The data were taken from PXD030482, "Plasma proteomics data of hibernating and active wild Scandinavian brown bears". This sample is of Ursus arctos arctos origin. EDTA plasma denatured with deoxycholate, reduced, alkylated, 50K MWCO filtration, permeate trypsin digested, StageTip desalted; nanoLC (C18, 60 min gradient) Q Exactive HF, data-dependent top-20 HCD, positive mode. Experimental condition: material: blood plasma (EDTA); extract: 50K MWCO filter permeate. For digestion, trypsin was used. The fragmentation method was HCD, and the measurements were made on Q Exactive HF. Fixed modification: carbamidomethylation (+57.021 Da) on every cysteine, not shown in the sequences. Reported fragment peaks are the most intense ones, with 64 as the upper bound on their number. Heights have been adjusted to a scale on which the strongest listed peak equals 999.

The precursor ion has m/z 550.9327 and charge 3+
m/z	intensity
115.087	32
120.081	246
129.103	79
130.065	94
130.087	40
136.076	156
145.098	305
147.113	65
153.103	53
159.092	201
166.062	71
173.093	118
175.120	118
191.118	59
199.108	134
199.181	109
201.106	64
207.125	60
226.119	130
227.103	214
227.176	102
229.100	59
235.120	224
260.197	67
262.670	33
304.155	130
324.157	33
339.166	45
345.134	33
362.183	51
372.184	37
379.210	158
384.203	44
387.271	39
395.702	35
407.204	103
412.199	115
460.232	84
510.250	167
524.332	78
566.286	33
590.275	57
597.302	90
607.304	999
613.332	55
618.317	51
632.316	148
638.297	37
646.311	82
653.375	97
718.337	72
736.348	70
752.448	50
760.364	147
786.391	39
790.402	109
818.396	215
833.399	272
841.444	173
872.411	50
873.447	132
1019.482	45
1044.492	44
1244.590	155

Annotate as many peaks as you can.
y(1) +R: 175.12
y(3) +FG: 379.21
y(4) +M: 510.25
y(5) +P: 607.30
y(5)^2: 304.16
y(6) +E: 736.35
y(7) +P: 833.40
y(8) +W: 1019.48
y(10) +PQ: 1244.59
b(2) +TA: 173.09
b(4) +PH: 407.20
b(6) +PQ: 632.32
b(7) +W: 818.40
b(9) +PE: 1044.49
y(3)-NH3: 362.18
y(5)-NH3: 590.28
y(6)-H2O: 718.34
a(2): 145.10
a(7): 790.40
internal PE-CO: 199.11
internal PM-CO: 201.11
internal PH-CO: 207.13
internal PQ: 226.12
internal PE: 227.10
internal PM: 229.10
internal PH: 235.12
internal PEP: 324.16
internal PQW: 412.20
internal PHPQ: 460.23
internal PQWPE: 638.30
internal PHPQW: 646.31
imm F: 120.08
imm W: 159.09

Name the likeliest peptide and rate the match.
- TAPHPQWPEPMFGR (prob. 0.99)

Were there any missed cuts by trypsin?
None present.

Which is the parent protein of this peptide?
Complement C1s subcomponent (MASP2, A0A8M1H1R2, Ursus maritimus), residues 59 to 72.

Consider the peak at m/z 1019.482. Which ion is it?
You are looking at y(8) at m/z 1019.482, which corresponds to the last 8 residues (WPEPMFGR), charge 1+.